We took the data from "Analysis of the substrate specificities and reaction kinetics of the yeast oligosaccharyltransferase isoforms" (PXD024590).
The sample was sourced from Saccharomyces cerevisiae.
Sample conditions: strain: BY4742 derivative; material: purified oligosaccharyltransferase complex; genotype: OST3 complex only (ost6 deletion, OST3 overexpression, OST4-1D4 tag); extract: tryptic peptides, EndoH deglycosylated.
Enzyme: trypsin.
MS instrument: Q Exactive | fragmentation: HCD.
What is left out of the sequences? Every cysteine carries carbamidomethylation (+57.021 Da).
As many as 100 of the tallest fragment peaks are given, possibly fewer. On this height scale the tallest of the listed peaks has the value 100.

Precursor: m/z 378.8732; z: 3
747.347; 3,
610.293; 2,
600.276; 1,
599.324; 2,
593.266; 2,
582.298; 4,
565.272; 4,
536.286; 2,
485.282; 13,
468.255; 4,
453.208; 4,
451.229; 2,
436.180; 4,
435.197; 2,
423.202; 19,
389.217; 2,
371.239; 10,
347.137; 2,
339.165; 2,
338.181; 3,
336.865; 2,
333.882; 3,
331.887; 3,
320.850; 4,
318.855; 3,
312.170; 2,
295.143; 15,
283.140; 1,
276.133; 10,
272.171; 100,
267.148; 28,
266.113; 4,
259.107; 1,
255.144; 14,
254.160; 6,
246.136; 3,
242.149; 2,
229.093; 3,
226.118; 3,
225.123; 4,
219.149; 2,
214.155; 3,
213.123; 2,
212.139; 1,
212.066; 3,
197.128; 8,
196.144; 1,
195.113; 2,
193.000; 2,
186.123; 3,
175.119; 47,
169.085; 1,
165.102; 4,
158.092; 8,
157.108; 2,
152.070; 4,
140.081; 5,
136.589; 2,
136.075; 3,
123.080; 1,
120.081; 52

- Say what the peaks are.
  y_1 +R (175.119), y_2 +P (272.171), y_2 2+ (136.589), y_3 +V (371.239), y_3 2+ (186.123), y_4 +N (485.282), y_5 +N (599.324), b_2 +FF (295.143), b_3 +Q (423.202), b_4 +L (536.286), y_1-H2O (157.108), y_1-NH3 (158.092), y_2-H2O (254.160), y_2-NH3 (255.144), y_4-NH3 (468.255), y_5-NH3 (582.298), b_6-NH3 (747.347), a_2 (267.148), VP internal (197.128), QL-CO internal (214.155), NN internal (229.093), QL internal (242.149), FQ internal (276.133), FQL internal (389.217), Imm-F (120.081)

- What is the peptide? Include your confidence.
  FFQLNNVPR
How sure: 0.99